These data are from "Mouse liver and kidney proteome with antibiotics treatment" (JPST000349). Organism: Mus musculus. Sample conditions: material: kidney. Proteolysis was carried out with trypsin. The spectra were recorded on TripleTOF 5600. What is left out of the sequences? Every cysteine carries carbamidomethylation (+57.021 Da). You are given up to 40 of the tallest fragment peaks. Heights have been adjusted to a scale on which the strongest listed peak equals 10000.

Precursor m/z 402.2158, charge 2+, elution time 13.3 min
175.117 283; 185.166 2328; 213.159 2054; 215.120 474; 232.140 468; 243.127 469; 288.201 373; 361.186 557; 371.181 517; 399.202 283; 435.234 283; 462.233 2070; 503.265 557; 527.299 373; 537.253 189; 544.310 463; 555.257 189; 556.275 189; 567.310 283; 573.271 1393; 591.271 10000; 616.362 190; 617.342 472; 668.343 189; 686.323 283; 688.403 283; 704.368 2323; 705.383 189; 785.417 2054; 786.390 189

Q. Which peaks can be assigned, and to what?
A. 175.12 (y1), 185.17 (a2), 213.16 (b2), 232.14 (y2), 361.19 (y3), 462.23 (y4), 573.27 (y5-H2O), 591.27 (y5), 704.37 (y6)

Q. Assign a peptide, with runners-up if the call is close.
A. VLETEGR - very high

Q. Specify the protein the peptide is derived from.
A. Peroxisomal carnitine O-octanoyltransferase (Crot, Q9DC50), residues 346 to 352.

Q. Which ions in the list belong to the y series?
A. y1, y2, y3, y4, y5 and y6.

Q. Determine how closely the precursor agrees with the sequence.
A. The calculated value is m/z 402.2165, and the resulting error is -1.8 ppm.